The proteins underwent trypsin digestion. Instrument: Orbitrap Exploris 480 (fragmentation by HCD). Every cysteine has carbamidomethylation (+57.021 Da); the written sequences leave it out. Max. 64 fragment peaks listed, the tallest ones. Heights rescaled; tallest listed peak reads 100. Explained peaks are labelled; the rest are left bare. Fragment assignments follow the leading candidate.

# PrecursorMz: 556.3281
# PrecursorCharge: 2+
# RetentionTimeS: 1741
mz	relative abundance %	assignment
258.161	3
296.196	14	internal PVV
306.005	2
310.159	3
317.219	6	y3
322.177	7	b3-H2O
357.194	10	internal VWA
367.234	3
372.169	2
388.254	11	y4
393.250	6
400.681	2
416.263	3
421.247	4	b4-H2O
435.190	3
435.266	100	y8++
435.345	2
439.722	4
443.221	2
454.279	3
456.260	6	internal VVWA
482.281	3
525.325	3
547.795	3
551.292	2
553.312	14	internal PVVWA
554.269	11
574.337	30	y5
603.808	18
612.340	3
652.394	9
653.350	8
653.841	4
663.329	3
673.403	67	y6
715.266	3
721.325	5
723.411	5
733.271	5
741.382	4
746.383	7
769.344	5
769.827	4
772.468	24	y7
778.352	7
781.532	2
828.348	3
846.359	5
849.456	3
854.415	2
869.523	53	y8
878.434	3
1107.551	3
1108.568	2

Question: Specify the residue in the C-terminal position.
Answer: Lysine, i.e. K.

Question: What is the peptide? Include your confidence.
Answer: ELPVVWAVAK
Est. probability: 99%
Competing matches: -

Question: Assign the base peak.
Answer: The signal at m/z 435.266 is annotated y8++: the last 8 residues (PVVWAVAK), charge 2+.

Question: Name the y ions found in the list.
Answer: y3, y4, y5, y6, y7 and y8.

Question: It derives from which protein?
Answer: DUF808 domain-containing protein (BHS09_15340, A0AAE6KSH6), residues 54 to 63 (other genes whose proteins hold it: 1).